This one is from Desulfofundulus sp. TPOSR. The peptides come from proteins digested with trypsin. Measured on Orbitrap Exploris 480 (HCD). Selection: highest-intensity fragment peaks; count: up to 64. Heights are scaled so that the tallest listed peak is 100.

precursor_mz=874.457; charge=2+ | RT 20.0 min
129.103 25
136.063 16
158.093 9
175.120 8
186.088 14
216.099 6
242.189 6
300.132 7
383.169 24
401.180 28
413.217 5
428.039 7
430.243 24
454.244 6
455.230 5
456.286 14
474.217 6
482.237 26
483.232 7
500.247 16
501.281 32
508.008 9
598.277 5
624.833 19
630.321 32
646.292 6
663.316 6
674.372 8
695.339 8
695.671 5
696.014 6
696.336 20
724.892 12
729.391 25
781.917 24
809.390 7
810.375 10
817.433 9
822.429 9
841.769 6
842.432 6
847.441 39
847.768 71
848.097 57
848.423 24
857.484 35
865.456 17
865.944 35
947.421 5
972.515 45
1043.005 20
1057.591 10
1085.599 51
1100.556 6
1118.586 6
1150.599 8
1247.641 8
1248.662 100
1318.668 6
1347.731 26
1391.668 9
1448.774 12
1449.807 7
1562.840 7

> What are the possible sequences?
* NANTVYLDKVEAPASR	0.99

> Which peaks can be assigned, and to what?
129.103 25 ?
136.063 16 ?
158.093 9 a2
175.120 8 y1
186.088 14 b2
216.099 6 internal NT
242.189 6 ?
300.132 7 b3
383.169 24 b4-H2O
401.180 28 b4
413.217 5 y4-NH3
428.039 7 ?
430.243 24 y4
454.244 6 ?
455.230 5 ?
456.286 14 internal LDKV
474.217 6 ?
482.237 26 b5-H2O
483.232 7 ?
500.247 16 b5
501.281 32 y5
508.008 9 ?
598.277 5 ?
624.833 19 y11^2
630.321 32 y6
646.292 6 b6-NH3
663.316 6 b6
674.372 8 y12^2
695.339 8 ?
695.671 5 ?
696.014 6 ?
696.336 20 ?
724.892 12 y13^2
729.391 25 y7
781.917 24 y14^2
809.390 7 ?
810.375 10 ?
817.433 9 y15^2
822.429 9 ?
841.769 6 ?
842.432 6 ?
847.441 39 ?
847.768 71 ?
848.097 57 ?
848.423 24 ?
857.484 35 y8
865.456 17 parent-H2O^2
865.944 35 parent-NH3^2
947.421 5 ?
972.515 45 y9
1043.005 20 ?
1057.591 10 ?
1085.599 51 y10
1100.556 6 ?
1118.586 6 b10
1150.599 8 ?
1247.641 8 b11
1248.662 100 y11
1318.668 6 b12
1347.731 26 y12
1391.668 9 ?
1448.774 12 y13
1449.807 7 ?
1562.840 7 y14

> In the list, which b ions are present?
b2, b3, b4, b5, b6, b10, b11 and b12.

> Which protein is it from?
Small ribosomal subunit protein uS8 (rpsH, A0A1M6G948, Desulfofundulus thermosubterraneus), residues 16 to 31.

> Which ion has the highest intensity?
m/z: 1248.662 | Ion: y11 | Description: the last 11 residues (YLDKVEAPASR), charge 1+

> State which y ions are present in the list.
y1, y4, y5, y6, y7, y8, y9, y10, y11, y12, y13, y14 and y15.